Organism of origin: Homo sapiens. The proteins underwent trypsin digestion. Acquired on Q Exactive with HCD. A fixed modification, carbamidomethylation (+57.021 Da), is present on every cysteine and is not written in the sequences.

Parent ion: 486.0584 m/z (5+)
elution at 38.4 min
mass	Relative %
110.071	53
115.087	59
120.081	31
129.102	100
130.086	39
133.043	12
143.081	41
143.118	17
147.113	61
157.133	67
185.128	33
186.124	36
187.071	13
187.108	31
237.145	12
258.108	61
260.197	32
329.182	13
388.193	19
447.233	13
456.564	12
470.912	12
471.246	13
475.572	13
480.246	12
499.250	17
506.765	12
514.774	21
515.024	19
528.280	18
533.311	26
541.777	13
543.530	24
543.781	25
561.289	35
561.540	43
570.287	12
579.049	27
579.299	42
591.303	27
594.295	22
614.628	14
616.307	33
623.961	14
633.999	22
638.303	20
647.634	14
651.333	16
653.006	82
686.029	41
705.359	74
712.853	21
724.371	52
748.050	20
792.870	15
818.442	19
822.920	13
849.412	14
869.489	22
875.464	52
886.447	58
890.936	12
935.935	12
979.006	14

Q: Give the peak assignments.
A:
* 110.071 = imm H
* 115.087 = int AA-CO
* 120.081 = imm F
* 129.102 = y1-H2O
* 130.086 = y1-NH3
* 133.043 = imm C(cam)
* 143.081 = int AA
* 147.113 = y1
* 157.133 = a2
* 185.128 = b2
* 186.124 = int GK
* 187.071 = int AD
* 258.108 = int AAD
* 260.197 = y2
* 506.765 = y9^2+
* 533.311 = y4
* 591.303 = y16^3+
* 633.999 = y17^3+
* 653.006 = y18^3+
* 686.029 = y19^3+
* 705.359 = y6
* 724.371 = y20^3+
* 748.050 = y21^3+
* 818.442 = y7
* 875.464 = y8
* 886.447 = y16^2+
* 979.006 = y18^2+

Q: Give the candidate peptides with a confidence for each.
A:
#1 LAADVGKGAAQREFHGLGDCIIK, confident, 99%

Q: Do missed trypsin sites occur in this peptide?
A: The missed-cleavage count is 2, with no cut after K7 and R12.

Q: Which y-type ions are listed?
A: y1, y2, y4, y6, y7, y8, y9, y16, y17, y18, y19, y20 and y21.

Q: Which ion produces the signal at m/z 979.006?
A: The ion at m/z 979.006 is y18^2+, corresponding to the last 18 residues (GKGAAQREFHGLGDCIIK), charge 2+.

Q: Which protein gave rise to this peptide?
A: ADP/ATP translocase 1 (SLC25A4, P12235), residues 141 to 163.